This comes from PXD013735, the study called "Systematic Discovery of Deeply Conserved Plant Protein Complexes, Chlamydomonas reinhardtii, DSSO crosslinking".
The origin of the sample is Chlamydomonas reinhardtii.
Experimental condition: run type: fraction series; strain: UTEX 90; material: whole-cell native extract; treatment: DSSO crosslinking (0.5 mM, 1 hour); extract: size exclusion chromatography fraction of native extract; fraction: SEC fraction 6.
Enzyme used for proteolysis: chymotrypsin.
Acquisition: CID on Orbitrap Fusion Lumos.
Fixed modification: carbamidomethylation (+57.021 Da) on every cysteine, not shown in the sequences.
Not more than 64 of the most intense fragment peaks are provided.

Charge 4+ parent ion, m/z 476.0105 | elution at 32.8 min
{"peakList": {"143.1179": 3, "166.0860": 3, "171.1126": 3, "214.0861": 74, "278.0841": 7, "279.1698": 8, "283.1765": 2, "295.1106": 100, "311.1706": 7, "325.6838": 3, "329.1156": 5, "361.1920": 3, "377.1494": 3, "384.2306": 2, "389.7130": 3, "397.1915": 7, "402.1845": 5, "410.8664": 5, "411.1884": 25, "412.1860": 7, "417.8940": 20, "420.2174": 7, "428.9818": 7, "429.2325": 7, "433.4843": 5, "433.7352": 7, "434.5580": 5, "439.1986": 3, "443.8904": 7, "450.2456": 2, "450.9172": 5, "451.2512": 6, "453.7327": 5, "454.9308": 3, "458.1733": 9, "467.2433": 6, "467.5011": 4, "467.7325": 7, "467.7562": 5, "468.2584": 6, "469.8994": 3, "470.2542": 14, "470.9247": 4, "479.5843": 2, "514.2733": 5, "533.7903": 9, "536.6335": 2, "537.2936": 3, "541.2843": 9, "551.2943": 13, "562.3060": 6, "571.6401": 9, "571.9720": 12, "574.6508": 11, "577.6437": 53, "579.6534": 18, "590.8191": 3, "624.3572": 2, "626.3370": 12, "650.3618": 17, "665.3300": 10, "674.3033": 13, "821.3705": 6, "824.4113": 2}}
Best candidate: AVPIRKDDEVQVTRGAF
Confidence: 0.90
Explained intensity: 26%; Backbone bonds with an ion: 7 of 16; From protein: Uncharacterized protein (CHLRE_01g040000v5, A8HMG7); Organism: Chlamydomonas reinhardtii; Termini: one end was not made by the enzyme; Residues the ladder does not order: A1-V2, P3-V10, G15-A16
Explained peaks: [(143.1179, "a2"), (166.0860, "y1"), (171.1126, "b2"), (325.6838, "y6^2+"), (389.7130, "y7^2+"), (417.8940, "b11^3+"), (433.4843, "y15^4+"), (433.7352, "y15^4+ iso1"), (450.2456, "y4"), (450.9172, "b12^3+"), (451.2512, "b12^3+ iso1"), (536.6335, "b14^3+"), (551.2943, "y5"), (562.3060, "b10^2+"), (577.6437, "y15^3+"), (626.3370, "b11^2+"), (650.3618, "y6")]